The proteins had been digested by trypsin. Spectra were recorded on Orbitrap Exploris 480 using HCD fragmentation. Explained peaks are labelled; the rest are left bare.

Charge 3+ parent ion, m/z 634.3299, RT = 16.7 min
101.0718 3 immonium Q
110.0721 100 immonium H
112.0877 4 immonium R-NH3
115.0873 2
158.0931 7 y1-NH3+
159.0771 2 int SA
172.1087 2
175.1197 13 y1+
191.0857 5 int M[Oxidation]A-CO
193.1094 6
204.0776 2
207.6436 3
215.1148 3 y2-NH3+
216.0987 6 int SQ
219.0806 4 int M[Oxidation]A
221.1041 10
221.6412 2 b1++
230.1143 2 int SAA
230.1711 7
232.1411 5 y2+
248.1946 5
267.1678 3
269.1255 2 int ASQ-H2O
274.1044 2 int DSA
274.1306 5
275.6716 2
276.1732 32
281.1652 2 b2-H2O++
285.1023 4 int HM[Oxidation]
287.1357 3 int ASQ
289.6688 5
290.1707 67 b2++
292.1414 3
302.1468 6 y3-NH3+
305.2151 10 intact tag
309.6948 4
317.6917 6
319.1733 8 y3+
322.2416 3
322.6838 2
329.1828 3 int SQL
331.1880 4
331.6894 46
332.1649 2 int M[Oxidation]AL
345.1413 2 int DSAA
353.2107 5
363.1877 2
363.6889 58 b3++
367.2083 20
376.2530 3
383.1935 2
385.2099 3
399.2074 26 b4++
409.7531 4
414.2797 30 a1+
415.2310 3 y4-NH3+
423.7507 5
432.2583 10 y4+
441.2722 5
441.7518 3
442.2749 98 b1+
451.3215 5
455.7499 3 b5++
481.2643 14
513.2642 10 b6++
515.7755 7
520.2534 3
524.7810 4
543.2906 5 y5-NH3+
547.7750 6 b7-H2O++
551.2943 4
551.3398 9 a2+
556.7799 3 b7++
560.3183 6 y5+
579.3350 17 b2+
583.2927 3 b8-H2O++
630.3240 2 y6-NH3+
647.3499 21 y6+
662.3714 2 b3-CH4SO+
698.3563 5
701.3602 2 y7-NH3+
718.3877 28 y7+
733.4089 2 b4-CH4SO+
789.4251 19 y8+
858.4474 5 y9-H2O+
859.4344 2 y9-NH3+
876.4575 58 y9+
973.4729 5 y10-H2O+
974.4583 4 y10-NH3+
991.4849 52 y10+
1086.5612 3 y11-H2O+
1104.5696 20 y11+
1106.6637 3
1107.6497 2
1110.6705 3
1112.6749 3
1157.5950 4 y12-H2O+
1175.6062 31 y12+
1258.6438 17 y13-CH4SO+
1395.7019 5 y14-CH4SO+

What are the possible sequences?
[TMTpro]-HHM[Oxidation]ALDSAASQLSGR (0.99)

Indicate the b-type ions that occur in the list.
b1, b2, b3, b4, b5, b6 and b7.